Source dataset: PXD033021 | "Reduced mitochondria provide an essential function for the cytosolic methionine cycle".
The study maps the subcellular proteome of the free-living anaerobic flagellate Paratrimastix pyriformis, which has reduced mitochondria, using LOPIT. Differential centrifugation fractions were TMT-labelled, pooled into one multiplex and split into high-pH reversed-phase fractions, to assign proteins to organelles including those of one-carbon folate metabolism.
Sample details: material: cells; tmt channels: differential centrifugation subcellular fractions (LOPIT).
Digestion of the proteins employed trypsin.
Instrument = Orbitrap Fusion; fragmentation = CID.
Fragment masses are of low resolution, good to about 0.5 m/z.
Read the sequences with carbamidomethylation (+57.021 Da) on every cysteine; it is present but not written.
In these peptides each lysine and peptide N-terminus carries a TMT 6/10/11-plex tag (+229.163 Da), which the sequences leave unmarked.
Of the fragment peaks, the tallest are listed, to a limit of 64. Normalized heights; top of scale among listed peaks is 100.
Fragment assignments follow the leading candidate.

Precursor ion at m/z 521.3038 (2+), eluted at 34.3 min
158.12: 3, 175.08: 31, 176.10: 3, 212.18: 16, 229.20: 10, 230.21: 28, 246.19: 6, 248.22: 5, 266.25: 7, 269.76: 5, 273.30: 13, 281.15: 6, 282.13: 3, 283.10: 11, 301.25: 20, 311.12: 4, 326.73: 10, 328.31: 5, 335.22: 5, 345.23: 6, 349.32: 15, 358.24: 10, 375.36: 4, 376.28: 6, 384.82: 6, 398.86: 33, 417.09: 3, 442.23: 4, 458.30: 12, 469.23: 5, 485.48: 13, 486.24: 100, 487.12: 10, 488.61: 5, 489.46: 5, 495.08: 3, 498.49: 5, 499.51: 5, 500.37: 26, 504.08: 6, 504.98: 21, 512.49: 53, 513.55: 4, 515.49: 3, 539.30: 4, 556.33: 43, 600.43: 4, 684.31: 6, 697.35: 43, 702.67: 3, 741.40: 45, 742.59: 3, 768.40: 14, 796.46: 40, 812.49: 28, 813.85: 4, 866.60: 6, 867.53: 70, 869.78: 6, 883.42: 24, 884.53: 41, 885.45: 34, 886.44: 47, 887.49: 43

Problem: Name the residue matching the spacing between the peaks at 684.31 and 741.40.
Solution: The gap comes to 57.09. The residue that fits is glycine (G), residue mass 57.02.

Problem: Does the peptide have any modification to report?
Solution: No reportable modification.

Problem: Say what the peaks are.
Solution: 158.12 is y1-NH3; 175.08 is y1; 229.20 is y2-NH3; 230.21 is y4++; 246.19 is y2; 273.30 is a1; 301.25 is b1; 345.23 is y3; 358.24 is b2; 442.23 is y4-NH3; 458.30 is a3; 469.23 is b3-NH3; 486.24 is b3; 487.12 is b3 iso1; 512.49 is p-H2O++; 539.30 is y5-NH3; 556.33 is y5; 684.31 is y6; 697.35 is b5; 741.40 is y7; 742.59 is y7 iso1; 796.46 is b6; 867.53 is b7

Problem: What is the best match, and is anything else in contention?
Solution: AGQPNVAR
Probability correct: 99%

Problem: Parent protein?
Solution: Rubrerythrin family protein (PAPYR_10151, A0ABQ8U6J6), residues 33 to 40.

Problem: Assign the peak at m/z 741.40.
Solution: Identity of m/z 741.40: y7 - the last 7 residues (GQPNVAR), charge 1+.

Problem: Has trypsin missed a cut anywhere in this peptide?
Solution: It has none.

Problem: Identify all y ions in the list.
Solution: y1, y2, y3, y4, y5, y6 and y7.